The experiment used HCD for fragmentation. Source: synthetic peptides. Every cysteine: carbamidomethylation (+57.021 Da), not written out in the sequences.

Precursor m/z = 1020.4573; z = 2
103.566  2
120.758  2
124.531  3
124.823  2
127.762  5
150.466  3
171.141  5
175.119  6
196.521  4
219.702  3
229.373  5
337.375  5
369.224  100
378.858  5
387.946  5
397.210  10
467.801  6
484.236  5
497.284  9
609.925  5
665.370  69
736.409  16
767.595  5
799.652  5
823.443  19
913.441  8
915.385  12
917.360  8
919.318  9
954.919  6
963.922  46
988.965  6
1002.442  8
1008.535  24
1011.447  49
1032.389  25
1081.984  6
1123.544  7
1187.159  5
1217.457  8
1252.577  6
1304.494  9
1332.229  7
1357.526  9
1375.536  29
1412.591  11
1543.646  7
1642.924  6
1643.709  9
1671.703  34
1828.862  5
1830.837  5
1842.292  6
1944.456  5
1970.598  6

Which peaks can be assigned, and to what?
369.224 = y3 | 665.370 = y6 | 1011.447 = prec-H2O 2+ | 963.922 = y19 2+ | 1671.703 = b17 | 1375.536 = b14 | 1032.389 = b10 | 1008.535 = y10 | 823.443 = y8 | 736.409 = y7 | 915.385 = y18 2+ | 397.210 = b4 | 1643.709 = y16 | 497.284 = y4 | 1357.526 = b14-H2O | 1304.494 = b13 | 1217.457 = b12 | 917.360 = b9 | 1123.544 = y11 | 1543.646 = b16 | 1252.577 = y12 | 954.919 = y19-H2O 2+ | 175.119 = y1 | 484.236 = b5

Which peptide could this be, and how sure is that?
* LPGESGSCEDGQSAPAQPPR	0.99

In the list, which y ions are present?
y1, y3, y4, y6, y7, y8, y10, y11, y12, y16, y18 and y19.

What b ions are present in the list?
b4, b5, b9, b10, b12, b13, b14, b16 and b17.